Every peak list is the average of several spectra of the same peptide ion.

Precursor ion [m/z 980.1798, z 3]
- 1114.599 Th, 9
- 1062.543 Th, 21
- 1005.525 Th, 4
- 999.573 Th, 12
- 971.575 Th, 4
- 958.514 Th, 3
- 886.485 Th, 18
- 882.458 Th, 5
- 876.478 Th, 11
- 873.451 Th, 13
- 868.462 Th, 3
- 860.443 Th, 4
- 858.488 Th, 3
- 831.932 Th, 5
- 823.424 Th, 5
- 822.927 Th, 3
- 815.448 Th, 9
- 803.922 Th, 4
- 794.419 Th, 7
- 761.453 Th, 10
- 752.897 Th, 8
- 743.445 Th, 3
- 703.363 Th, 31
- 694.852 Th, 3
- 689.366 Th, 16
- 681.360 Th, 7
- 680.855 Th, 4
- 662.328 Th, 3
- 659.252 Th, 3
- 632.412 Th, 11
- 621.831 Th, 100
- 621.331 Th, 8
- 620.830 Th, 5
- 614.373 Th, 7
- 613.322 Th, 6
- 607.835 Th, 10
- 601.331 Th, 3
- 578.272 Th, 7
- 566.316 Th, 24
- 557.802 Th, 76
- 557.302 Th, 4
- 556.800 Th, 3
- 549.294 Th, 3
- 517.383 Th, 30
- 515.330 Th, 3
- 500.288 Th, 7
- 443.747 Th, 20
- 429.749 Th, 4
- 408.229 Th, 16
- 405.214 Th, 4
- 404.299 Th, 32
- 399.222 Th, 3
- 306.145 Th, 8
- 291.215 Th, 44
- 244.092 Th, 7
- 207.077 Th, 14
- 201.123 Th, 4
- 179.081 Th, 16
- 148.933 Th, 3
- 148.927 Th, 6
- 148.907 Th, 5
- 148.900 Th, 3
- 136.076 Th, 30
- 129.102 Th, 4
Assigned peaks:
y(1) +K(itraq4)	291.215
y(2) +I	404.299
y(3) +L	517.383
y(4) +D	632.412
y(5) +E	761.453
y(6) +D	876.478
y(7) +E	1005.525
y(8) +G	1062.543
b(4)	614.373
b(6) +SN	815.448
b(6)²⁺	408.229
b(7) +A	886.485
b(7)²⁺	443.747
b(8) +I	999.573
b(8)²⁺	500.288
b(9) +D	1114.599
b(9)²⁺	557.802
b(10)²⁺ +Q	621.831
b(11)²⁺ +Y	703.363
b(12)²⁺ +V	752.897
b(14)²⁺ +TG	831.932
b(15)²⁺ +T	882.458
y(5)-H2O	743.445
b(6)-H2O²⁺	399.222
b(9)-NH3²⁺	549.294
b(10)-NH3²⁺	613.322
b(11)-NH3²⁺	694.852
b(13)-H2O²⁺	794.419
b(14)-H2O²⁺	822.927
b(14)-NH3²⁺	823.424
b(15)-H2O²⁺	873.451
a(7)	858.488
a(8)	971.575
int IS	201.123
int DQ	244.092
Y immonium	136.076
Sequences that fit: {"(itraq4)-RAEISNAIDQYVTGTIGEDEDLIK(itraq4)": 0.99}
Elemental formula: C121[13C]6H208N32[15N]2O45; Cleavages seen: 18 of 23; Residues the ladder does not order: R1-I4, S5-N6, T13-G14

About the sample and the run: The sample originates from Plasmodium falciparum. Fragment ions were generated by HCD.